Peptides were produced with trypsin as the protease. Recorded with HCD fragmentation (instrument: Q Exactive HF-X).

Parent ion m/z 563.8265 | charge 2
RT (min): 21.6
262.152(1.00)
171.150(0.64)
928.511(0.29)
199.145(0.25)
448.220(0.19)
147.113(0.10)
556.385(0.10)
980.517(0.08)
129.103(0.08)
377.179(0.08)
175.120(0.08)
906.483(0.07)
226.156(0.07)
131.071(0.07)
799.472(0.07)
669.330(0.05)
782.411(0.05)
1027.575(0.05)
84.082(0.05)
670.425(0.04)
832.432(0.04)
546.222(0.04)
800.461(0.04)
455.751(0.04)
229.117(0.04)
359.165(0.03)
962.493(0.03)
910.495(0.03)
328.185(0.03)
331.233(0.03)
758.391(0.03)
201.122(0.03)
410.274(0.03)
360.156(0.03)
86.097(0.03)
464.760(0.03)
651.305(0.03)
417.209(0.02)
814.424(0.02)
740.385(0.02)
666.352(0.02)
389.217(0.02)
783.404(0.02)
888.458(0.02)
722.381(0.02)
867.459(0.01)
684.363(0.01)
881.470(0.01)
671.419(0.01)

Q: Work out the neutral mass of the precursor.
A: That works out to 1125.638 Da: (m/z − 1.00728) × 2.

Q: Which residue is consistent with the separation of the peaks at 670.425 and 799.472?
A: The spacing comes out at 129.047. That corresponds to glutamate (E), residue mass 129.043.

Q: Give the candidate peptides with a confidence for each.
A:
#1 VVEENPKAIK	0.99

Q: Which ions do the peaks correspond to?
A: 84.082 = K-NH3 immonium; 86.097 = L/I immonium; 129.103 = y1-H2O; 147.113 = y1; 171.150 = a2; 199.145 = b2; 201.122 = internal VE-CO; 226.156 = internal PK; 229.117 = internal VE; 328.185 = b3; 331.233 = y3; 410.274 = internal PKAI; 455.751 = y8-H2O(2+); 464.760 = y8(2+); 556.385 = y5; 651.305 = b6-NH3; 670.425 = y6; 799.472 = y7; 867.459 = b8; 910.495 = y8-H2O; 928.511 = y8; 1027.575 = y9

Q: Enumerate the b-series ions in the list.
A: b2, b3 and b8.

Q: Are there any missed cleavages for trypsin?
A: 1, C-terminal to K7.